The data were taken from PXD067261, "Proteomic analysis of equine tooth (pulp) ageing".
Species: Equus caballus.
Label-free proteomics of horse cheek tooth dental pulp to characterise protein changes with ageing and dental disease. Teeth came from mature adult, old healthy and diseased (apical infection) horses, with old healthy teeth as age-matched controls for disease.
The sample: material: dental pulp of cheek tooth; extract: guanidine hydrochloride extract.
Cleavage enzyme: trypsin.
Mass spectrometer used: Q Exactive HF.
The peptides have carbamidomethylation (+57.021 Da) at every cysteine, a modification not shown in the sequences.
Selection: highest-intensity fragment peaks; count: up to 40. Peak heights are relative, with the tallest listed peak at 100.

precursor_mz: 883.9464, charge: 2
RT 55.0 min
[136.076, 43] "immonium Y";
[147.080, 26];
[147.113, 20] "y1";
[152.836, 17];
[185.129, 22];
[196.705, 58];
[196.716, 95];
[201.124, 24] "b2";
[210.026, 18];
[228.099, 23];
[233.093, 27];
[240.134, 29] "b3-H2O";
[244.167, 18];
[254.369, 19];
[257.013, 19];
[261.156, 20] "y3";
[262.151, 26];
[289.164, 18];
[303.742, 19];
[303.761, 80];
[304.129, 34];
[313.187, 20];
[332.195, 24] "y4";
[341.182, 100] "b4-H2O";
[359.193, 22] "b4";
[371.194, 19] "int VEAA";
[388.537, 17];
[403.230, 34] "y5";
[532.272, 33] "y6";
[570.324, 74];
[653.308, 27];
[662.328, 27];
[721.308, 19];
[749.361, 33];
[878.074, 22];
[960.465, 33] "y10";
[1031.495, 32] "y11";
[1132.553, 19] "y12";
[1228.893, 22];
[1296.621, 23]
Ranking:
1) LSGTIYTAAEEVEAAGGK (confidence 0.99)
Modified residues: none | Molecular formula: C76H123N19O29 | Explained intensity: 36% | Bonds covered: 10 of 17 | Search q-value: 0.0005 | Protein's organism: Equus caballus | Measured neutral mass: 1765.878 Da